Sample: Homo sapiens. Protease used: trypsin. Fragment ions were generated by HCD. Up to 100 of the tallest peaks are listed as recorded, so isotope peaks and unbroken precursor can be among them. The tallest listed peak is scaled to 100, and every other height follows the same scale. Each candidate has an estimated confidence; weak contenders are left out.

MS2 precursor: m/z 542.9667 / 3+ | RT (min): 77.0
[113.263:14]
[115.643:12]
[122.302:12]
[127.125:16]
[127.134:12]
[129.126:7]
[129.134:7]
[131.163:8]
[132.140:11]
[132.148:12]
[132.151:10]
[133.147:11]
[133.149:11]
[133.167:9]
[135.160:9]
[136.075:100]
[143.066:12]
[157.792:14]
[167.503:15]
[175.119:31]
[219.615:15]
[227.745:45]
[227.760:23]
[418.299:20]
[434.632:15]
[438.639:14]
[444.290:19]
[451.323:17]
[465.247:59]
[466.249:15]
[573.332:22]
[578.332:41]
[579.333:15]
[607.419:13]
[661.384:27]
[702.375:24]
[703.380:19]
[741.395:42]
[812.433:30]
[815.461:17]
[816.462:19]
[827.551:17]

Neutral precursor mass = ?
The expression (m/z − 1.00728) × 3 evaluates to 1625.878 Da.

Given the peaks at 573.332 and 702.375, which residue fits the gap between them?
The spacing of 129.043 matches glutamate (E), whose residue mass is 129.043.

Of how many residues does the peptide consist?
11 residues in total.

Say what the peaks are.
y1: 175.119
y4: 444.290
y5: 573.332
y6: 702.375
y7: 815.461
b1: 465.247
b2: 578.332
b3: 741.395
b4: 812.433
imm. Y: 136.075
reporter: 127.125
reporter: 127.134
reporter: 129.126
reporter: 129.134
reporter: 132.140
reporter: 132.148
reporter: 132.151
reporter: 133.147
reporter: 133.149
reporter: 135.160
b1 iso1: 466.249
b2 iso1: 579.333
y6 iso1: 703.380

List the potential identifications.
(tmtpro)-C(cam)LYALEEGIVR
Reliability: 99%
Alternatives: n/a

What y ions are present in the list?
y1, y4, y5, y6 and y7.

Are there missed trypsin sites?
It has none.

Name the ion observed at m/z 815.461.
m/z 815.461: y7, the last 7 residues (LEEGIVR), charge 1+.